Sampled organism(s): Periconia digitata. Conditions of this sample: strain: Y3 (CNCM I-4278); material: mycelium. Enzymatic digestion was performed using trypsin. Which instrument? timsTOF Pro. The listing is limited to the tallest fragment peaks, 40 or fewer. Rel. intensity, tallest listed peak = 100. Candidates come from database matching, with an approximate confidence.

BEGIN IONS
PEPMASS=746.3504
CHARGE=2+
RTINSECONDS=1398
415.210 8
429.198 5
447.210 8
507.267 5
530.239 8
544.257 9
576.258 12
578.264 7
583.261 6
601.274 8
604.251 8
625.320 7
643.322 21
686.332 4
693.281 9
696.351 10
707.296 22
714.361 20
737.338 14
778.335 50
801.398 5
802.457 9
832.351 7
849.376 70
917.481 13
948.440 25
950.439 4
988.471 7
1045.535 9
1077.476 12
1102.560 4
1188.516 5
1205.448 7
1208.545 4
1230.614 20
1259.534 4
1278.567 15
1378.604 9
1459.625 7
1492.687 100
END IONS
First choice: LTAEEVAAMENGEK [very high]
Modifications: none; Molecular formula: C61H102N16O25S; Calculated mass: 1490.6923 Da; Intensity explained: 55%; Bond coverage: 7 of 13; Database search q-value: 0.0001; Protein's organism: Periconia digitata; Observed mass: 1490.686 Da; Cleavage: one end was not made by the enzyme; Stretches of unproven order: T2-E4, E10-K14
Explained peaks:
  576.258 y5
  707.296 y6
  778.335 y7
  849.376 y8
  948.440 y9
  1077.476 y10
  1378.604 y13
  415.210 b4
  544.257 b5
  643.322 b6
  714.361 b7
  832.351 y8-NH3
  530.239 y10-H2O 2+
  1188.516 y11-H2O
  1259.534 y12-H2O
  625.320 b6-H2O
  696.351 b7-H2O
  737.338 prec-H2O 2+
  429.198 internal AEEV